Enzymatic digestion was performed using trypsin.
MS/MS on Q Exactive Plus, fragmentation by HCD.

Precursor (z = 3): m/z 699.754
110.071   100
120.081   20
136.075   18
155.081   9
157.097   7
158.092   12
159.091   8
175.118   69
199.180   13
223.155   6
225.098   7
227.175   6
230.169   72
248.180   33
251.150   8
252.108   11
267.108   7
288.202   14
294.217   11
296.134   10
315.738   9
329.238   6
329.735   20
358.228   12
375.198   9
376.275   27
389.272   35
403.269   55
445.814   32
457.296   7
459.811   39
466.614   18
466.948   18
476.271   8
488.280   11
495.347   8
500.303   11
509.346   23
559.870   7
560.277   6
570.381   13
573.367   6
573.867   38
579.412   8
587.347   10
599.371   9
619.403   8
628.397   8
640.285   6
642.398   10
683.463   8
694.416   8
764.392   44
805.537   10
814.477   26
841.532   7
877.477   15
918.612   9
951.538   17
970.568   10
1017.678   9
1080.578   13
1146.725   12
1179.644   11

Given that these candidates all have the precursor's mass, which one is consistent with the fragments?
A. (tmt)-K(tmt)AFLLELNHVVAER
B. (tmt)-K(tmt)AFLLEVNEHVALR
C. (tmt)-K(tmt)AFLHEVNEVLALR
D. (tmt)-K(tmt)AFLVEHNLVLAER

D
Count the b and y ions that match: 9 for A, 9 for B, 11 for C and 20 for D.

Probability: 99%
What each peak is: 175.118 y1; 375.198 y3; 488.280 y4; 587.347 y5; 814.477 y7; 951.538 y8; 476.271 y8 2+; 1080.578 y9; 1179.644 y10; 294.217 b1 2+; 329.735 b2 2+; 805.537 b3; 403.269 b3 2+; 918.612 b4; 459.811 b4 2+; 1017.678 b5; 509.346 b5 2+; 1146.725 b6; 573.867 b6 2+; 642.398 b7 2+; 158.092 y1-NH3; 252.108 internal HN; 267.108 internal EH; 110.071 imm. H; 120.081 imm. F; 230.169 tag ion